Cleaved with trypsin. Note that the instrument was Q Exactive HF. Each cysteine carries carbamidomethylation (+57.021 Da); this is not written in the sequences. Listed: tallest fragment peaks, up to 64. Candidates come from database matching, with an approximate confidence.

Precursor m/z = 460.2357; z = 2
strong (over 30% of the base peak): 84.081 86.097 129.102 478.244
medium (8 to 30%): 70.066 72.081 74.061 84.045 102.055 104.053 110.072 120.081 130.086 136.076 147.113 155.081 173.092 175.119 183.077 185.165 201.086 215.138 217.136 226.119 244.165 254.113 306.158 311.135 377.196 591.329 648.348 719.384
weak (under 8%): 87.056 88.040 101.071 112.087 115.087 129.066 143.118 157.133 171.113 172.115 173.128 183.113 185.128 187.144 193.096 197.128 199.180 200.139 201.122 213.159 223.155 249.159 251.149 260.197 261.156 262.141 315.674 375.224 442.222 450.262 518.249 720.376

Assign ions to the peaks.
175.119 = y1, 306.158 = y2, 377.196 = y3, 478.244 = y4, 591.329 = y5, 648.348 = y6, 719.384 = y7, 201.086 = b2, 442.222 = b5, 315.674 = y6-H2O++, 183.077 = b2-H2O, 254.113 = b3-H2O, 311.135 = b4-H2O, 102.055 = a1, 173.092 = a2, 101.071 = internal-AG-CO, 129.066 = internal-AG, 143.118 = internal-GL-CO, 171.113 = internal-GL, 187.144 = internal-LT-CO, 197.128 = internal-LT-H2O, 215.138 = internal-LT, 74.061 = immonium T, 84.045 = immonium E-H2O, 86.097 = immonium L/I, 104.053 = immonium M, 112.087 = immonium R-NH3

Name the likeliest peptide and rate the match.
EAAGLTAMR
Match probability: 0.99
Could also be: -

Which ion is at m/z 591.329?
m/z 591.329 is y5: the last 5 residues (LTAMR), charge 1+.